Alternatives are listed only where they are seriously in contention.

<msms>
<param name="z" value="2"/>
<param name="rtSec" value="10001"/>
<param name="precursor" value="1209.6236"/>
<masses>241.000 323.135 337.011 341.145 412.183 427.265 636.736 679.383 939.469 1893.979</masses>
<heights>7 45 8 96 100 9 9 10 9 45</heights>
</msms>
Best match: [-17.0265]-QTQAIPYTGPFYLLYYQLQK, 0.60
Precursor neutral mass: 2417.233 Da
Ions assigned: [(412.183, "b4+"), (341.145, "b3+"), (1893.979, "y15+"), (323.135, "b3-H2O+"), (679.383, "y5+")]

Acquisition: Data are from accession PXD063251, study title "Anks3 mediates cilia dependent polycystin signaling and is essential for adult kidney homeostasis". Sample origin: Mus musculus. Sample conditions: strain: Pkd1 flox/flox; Pax8rtTA; TetOCre; material: primary kidney cell culture; extract: anti-Anks3 immunoprecipitate, 75 kDa gel band. Peptides were produced with trypsin as the protease. Which instrument? Q Exactive Plus.